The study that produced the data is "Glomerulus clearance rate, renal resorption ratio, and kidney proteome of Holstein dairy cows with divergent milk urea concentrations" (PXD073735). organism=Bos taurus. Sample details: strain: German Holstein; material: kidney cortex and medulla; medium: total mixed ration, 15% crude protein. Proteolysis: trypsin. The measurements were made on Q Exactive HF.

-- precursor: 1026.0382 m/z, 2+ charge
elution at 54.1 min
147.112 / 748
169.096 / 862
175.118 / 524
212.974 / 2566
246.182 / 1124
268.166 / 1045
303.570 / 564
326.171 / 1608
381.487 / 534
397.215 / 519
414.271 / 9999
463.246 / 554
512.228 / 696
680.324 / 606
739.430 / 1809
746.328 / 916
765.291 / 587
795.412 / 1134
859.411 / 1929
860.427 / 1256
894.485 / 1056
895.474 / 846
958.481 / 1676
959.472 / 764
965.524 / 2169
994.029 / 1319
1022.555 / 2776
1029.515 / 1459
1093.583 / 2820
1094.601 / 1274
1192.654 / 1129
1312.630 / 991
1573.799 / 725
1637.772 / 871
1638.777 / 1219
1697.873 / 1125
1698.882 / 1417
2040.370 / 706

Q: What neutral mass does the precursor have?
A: With 1.00728 as the proton mass, (m/z − 1.00728) × 2 = 2050.062 Da.

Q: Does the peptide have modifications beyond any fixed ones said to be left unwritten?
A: Yes, it has oxidation on M4.

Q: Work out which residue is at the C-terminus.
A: It is lysine (K).

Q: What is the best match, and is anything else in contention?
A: AVGM(ox)HSFLVAGPEPLDPAVK (near certain)

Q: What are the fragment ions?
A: 147.112 -> y1+ | 169.096 -> int(PA) | 246.182 -> y2+ | 268.166 -> int(PAV) | 326.171 -> int(PLD) | 414.271 -> y4+ | 512.228 -> b5+ | 739.430 -> y7+ | 746.328 -> b7+ | 795.412 -> b8-CH4SO+ | 859.411 -> b8+ | 894.485 -> b9-CH4SO+ | 958.481 -> b9+ | 965.524 -> y9+ | 994.029 -> precursor-CH4SO++ | 1022.555 -> y10+ | 1029.515 -> b10+ | 1093.583 -> y11+ | 1192.654 -> y12+ | 1312.630 -> b13+ | 1573.799 -> b16-CH4SO+ | 1637.772 -> b16+ | 1638.777 -> b16+ isotope

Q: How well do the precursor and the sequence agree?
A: The calculated value is m/z 1026.0352, and the resulting error is +3.0 ppm.

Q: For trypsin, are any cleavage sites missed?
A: None were missed.

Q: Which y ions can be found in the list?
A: y1, y2, y4, y7, y9, y10, y11 and y12.